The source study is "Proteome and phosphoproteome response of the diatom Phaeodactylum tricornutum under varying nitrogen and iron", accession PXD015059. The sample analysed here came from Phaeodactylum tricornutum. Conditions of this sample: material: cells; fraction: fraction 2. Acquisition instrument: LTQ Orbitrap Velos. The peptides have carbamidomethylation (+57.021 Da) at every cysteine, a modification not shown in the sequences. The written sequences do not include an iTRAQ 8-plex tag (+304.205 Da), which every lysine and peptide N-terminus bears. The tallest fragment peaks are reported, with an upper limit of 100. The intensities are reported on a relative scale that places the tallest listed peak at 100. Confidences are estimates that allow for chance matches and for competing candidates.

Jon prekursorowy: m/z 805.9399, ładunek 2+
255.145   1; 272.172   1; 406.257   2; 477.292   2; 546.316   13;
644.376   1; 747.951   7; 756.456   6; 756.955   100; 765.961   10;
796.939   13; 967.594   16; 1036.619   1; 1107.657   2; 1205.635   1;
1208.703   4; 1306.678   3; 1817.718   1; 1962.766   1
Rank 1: TAS(ph)PILTASLPR
Confidence: firm, 99%
Molecular formula: C61[13C]7H120N18[15N]O23P | Monoisotopic mass: 1609.8747 Da | Mass error: -5.9 ppm | Backbone bonds with an ion: 5 of 11 | Observed mass: 1609.865 Da | Residues the ladder does not order: P4-L6, T7-L10, P11-R12
Peak identities: 272.17 = y2 | 644.38 = y6 | 967.59 = y9 | 1205.64 = y11 | 406.26 = b1 | 477.29 = b2 | 255.15 = y2-NH3 | 1036.62 = y10-H3PO4 | 1107.66 = y11-H3PO4 | 546.32 = b3-H3PO4 | 756.46 = b5-H3PO4 | 756.96 = p-H3PO4++ | 796.94 = p-H2O++